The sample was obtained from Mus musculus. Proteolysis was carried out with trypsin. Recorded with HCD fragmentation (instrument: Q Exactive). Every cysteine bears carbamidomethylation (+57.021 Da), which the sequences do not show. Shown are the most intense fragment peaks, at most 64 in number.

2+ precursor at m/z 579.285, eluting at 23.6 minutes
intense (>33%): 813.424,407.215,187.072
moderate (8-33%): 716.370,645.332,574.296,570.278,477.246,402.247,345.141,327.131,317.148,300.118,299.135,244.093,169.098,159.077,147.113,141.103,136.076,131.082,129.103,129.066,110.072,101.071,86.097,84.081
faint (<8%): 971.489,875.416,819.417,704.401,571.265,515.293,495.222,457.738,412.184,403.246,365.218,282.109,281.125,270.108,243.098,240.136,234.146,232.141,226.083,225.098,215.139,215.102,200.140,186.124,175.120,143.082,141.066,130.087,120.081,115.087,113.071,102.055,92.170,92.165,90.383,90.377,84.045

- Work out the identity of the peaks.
  y1 +R (175.120) | y2 +G (232.141) | y4 +GL (402.247) | y6 +GD (574.296) | y7 +A (645.332) | y8 +A (716.370) | y9 +P (813.424) | y9 2+ (407.215) | y10 2+ +T (457.738) | y11 +G (971.489) | b2 +GE (187.072) | b3 +G (244.093) | b4 +T (345.141) | y11-H2O 2+ (477.246) | b3-H2O (226.083) | b4-H2O (327.131) | b6-H2O (495.222) | a2 (159.077) | a4 (317.148) | prec-H2O 2+ (570.278) | AG-CO internal (101.071) | AA-CO internal (115.087) | AG internal (129.066) | PA-CO internal (141.103) | AA internal (143.082) | PA internal (169.098) | PAA internal (240.136) | PAAGD internal (412.184) | E-H2O immonium (84.045) | L/I immonium (86.097) | E immonium (102.055)

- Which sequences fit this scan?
  GEGTPAAGDGLGR [0.99]

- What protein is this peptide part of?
  Solute carrier family 12 member 2 (Slc12a2, P55012), residues 55 to 67.

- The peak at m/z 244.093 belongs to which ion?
  Peak m/z 244.093 -> b3: the first 3 residues (GEG), charge 1+.

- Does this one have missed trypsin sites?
  No site was missed.